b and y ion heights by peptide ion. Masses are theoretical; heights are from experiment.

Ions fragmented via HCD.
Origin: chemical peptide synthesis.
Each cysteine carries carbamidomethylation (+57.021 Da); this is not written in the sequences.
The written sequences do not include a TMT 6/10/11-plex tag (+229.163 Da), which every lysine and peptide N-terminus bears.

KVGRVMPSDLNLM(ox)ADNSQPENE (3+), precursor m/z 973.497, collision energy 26
262.103 126 (y2) / 391.146 11 (y3) / 488.199 904 (y4) / 565.368 53 (b6 2+)
616.257 42 (y5) / 714.924 137 (b9 2+) / 771.466 32 (b10 2+) / 817.332 21 (y7)
828.487 74 (b11 2+) / 885.029 105 (b12 2+) / 958.547 126 (b13 2+) / 994.065 74 (b14 2+)
1051.579 116 (b15 2+) / 1108.600 63 (b16 2+) / 1129.728 21 (b6) / 1152.116 105 (b17 2+)
1216.146 999 (b18 2+) / 1329.193 42 (b20 2+) / 1428.840 21 (b9)

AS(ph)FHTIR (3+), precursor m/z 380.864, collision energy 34
175.119 370 (y1) / 263.658 200 (y4 2+) / 288.203 210 (y2) / 301.207 100 (b1)
337.193 40 (y5 2+) / 389.251 999 (y3) / 526.310 160 (y4)

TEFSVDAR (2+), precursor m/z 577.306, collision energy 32
175.119 80 (y1) / 246.156 999 (y2) / 331.218 40 (b1) / 460.251 70 (y4)
607.329 30 (b3) / 694.352 100 (y6) / 793.429 40 (b5) / 823.394 20 (y7)
908.456 629 (b6) / 979.493 30 (b7)

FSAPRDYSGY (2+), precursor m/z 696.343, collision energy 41
182.081 300 (y1) / 239.103 180 (y2) / 326.135 50 (y3) / 377.239 300 (b1)
394.734 110 (b5 2+) / 452.248 260 (b6 2+) / 464.271 549 (b2) / 533.780 10 (b7 2+)
535.308 999 (b3) / 605.806 40 (b9 2+) / 632.361 40 (b4) / 760.326 20 (y6)
857.379 170 (y7) / 928.416 80 (y8) / 1015.448 190 (y9)

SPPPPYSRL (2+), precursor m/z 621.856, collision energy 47
288.203 100 (y2) / 317.202 999 (b1) / 318.179 40 (y5 2+) / 366.706 140 (y6 2+)
375.235 60 (y3) / 414.255 340 (b2) / 511.308 20 (b3) / 538.298 50 (y4)
635.351 200 (y5) / 732.404 250 (y6) / 829.457 160 (y7) / 926.509 140 (y8)

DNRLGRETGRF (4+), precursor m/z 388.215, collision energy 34
166.086 25 (y1) / 308.174 89 (b3 2+) / 314.521 25 (b6 3+) / 345.197 885 (b1)
357.535 13 (b7 3+) / 364.540 13 (y9 3+) / 364.716 13 (b4 2+) / 379.209 89 (y3)
383.204 101 (y6 2+) / 391.218 25 (b8 3+) / 393.227 38 (b5 2+) / 402.555 999 (y10 3+)
410.225 13 (b9 3+) / 411.714 139 (y7 2+) / 459.240 38 (b2) / 468.257 114 (y8 2+)
480.257 63 (y4) / 609.299 25 (y5)

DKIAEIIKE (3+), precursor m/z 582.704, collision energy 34
345.197 210 (b1) / 351.731 280 (b2 2+) / 408.273 330 (b3 2+) / 443.792 480 (b4 2+)
505.318 380 (y2) / 508.313 999 (b5 2+) / 564.855 719 (b6 2+) / 618.402 360 (y3)
621.397 390 (b7 2+) / 701.458 400 (y8 2+) / 731.486 330 (y4) / 860.529 190 (y5)
886.576 40 (b4) / 931.566 190 (y6) / 1015.619 90 (b5) / 1044.650 80 (y7)
1128.703 90 (b6) / 1241.787 50 (b7)

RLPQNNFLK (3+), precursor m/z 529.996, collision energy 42
193.639 290 (b1 2+) / 250.181 30 (b2 2+) / 298.708 130 (b3 2+) / 362.737 130 (b4 2+)
376.276 999 (y1) / 386.271 240 (b1) / 419.758 200 (b5 2+) / 476.780 400 (b6 2+)
489.360 579 (y2) / 499.355 60 (b2) / 545.316 30 (y7 2+) / 550.314 120 (b7 2+)
596.408 60 (b3) / 606.856 30 (b8 2+) / 636.428 140 (y3) / 724.467 40 (b4)
750.471 60 (y4) / 838.510 40 (b5) / 864.514 40 (y5) / 952.553 60 (b6)
1089.625 20 (y7) / 1099.621 20 (b7) / 1212.705 10 (b8)

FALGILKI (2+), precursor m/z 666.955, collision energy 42
377.239 949 (b1) / 448.276 929 (b2) / 489.360 569 (y2) / 561.360 460 (b3)
601.407 130 (b7 2+) / 602.444 529 (y3) / 618.381 999 (b4) / 715.528 150 (y4)
731.465 599 (b5) / 772.549 519 (y5) / 844.549 330 (b6) / 885.633 230 (y6)
956.671 290 (y7)

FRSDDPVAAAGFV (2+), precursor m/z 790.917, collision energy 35
118.086 30 (y1) / 265.155 254 (y2) / 322.176 45 (y3) / 377.239 30 (b1)
393.213 15 (y4) / 474.243 149 (b6 2+) / 523.777 373 (b7 2+) / 533.340 30 (b2)
559.296 955 (b8 2+) / 594.814 999 (b9 2+) / 620.372 15 (b3) / 630.333 477 (b10 2+)
658.843 820 (b11 2+) / 731.409 30 (y8) / 732.378 104 (b12 2+) / 735.399 209 (b4)
850.426 984 (b5) / 1046.547 75 (b7) / 1117.584 104 (b8) / 1188.621 89 (b9)
1259.658 45 (b10) / 1316.680 149 (b11)

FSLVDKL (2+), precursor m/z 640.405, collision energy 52
377.239 729 (b1) / 464.271 999 (b2) / 489.360 360 (y2) / 577.355 300 (b3)
604.387 70 (y3) / 676.423 60 (b4) / 703.455 60 (y4) / 791.450 110 (b5)

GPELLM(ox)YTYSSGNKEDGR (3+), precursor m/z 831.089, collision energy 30
175.119 100 (y1) / 232.140 999 (y2) / 287.192 170 (b1) / 347.167 100 (y3)
417.238 40 (y5 2+) / 474.259 20 (y6 2+) / 476.210 30 (y4) / 502.770 60 (y7 2+)
513.287 470 (b3) / 546.286 60 (y8 2+) / 589.802 50 (y9 2+) / 626.371 470 (b4)
671.333 150 (y10 2+) / 721.857 70 (y11 2+) / 739.455 400 (b5) / 803.389 100 (y12 2+)
833.468 30 (y5) / 886.491 120 (b6) / 1004.532 70 (y7) / 1049.554 50 (b7)
1073.051 30 (b15 2+) / 1091.564 110 (y8) / 1130.564 160 (b16 2+) / 1150.602 30 (b8)
1159.075 50 (b17 2+) / 1178.596 140 (y9) / 1341.660 110 (y10) / 1442.707 90 (y11)
1605.771 70 (y12)

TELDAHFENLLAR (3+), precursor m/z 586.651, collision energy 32
175.119 150 (y1) / 246.156 50 (y2) / 331.218 20 (b1) / 359.240 80 (y3)
431.743 10 (y7 2+) / 448.737 669 (b6 2+) / 460.260 90 (b2) / 472.324 70 (y4)
500.272 430 (y8 2+) / 522.272 150 (b7 2+) / 535.791 669 (y9 2+) / 573.345 50 (b3)
586.793 100 (b8 2+) / 593.304 20 (y10 2+) / 643.814 190 (b9 2+) / 649.846 30 (y11 2+)
688.371 999 (b4) / 700.356 130 (b10 2+) / 714.367 10 (y12 2+) / 715.410 509 (y6)
756.898 20 (b11 2+) / 759.409 719 (b5) / 792.417 20 (b12 2+) / 862.478 749 (y7)
896.468 40 (b6) / 999.537 40 (y8) / 1070.574 10 (y9)

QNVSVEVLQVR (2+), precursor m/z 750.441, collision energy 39
175.119 949 (y1) / 274.187 170 (y2) / 358.229 749 (b1) / 402.246 150 (y3)
472.272 759 (b2) / 515.330 120 (y4) / 571.340 430 (b3) / 614.398 450 (y5)
658.372 450 (b4) / 743.441 170 (y6) / 757.441 390 (b5) / 842.509 140 (y7)
886.483 999 (b6) / 929.541 390 (y8) / 985.552 470 (b7) / 1028.610 130 (y9)
1098.636 160 (b8) / 1142.653 350 (y10) / 1226.694 60 (b9) / 1325.763 90 (b10)